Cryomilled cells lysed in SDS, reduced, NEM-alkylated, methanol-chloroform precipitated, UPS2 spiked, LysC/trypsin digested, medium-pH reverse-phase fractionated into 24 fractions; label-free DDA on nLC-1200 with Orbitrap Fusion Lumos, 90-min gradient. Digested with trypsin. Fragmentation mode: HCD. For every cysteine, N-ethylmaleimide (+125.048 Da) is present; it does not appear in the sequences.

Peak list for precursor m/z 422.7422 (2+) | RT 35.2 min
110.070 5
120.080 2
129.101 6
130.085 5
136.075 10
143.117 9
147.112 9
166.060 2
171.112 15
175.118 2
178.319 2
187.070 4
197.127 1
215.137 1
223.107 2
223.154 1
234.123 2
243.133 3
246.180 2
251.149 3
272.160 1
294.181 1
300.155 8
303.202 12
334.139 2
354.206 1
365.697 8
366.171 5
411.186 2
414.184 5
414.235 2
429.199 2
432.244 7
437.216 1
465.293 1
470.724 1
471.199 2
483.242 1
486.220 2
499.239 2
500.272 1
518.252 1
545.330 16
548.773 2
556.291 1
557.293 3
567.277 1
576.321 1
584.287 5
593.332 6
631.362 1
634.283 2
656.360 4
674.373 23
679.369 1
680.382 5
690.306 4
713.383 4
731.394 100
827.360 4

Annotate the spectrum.
147.112 is y1, 246.180 is y2, 303.202 is y3, 432.244 is y4, 545.330 is y5, 674.373 is y6, 731.394 is y7, 171.112 is b2, 300.155 is b3, 129.101 is y1-H2O, 130.085 is y1-NH3, 656.360 is y6-H2O, 713.383 is y7-H2O, 143.117 is a2, 272.160 is a3, 414.235 is precursor-NH3++, 187.070 is int. GE, 215.137 is int. EL-CO, 243.133 is int. EL, 429.199 is int. GELE

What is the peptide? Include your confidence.
LGELEGVK (confidence 99%)